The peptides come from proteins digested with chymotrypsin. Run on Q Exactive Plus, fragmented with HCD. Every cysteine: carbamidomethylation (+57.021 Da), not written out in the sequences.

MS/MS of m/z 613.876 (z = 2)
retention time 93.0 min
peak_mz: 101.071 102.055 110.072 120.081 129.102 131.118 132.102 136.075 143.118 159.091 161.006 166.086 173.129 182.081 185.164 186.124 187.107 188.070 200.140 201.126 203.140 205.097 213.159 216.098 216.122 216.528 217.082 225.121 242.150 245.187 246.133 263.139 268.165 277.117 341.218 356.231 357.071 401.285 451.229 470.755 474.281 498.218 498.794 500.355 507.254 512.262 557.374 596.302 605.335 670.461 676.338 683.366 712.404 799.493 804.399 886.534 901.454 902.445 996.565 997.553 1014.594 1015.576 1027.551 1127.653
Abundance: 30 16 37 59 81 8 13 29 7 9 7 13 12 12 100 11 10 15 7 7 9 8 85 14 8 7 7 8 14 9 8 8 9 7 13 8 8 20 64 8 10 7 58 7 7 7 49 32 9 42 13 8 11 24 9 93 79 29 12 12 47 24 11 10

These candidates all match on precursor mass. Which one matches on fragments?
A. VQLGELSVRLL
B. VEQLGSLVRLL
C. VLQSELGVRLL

Candidate C.

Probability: 99%
Peak labels:
a2 185.164
y8 886.534
b2 213.159
y9-H2O²⁺ 498.794
y5 557.374
y9 1014.594
y6 670.461
immonium Q 101.071
y7 799.493
y3 401.285
immonium E 102.055
int. QS 216.098
int. LQ 242.150
y1 132.102
b3 341.218
y2 245.187
y4 500.355
int. SE 217.082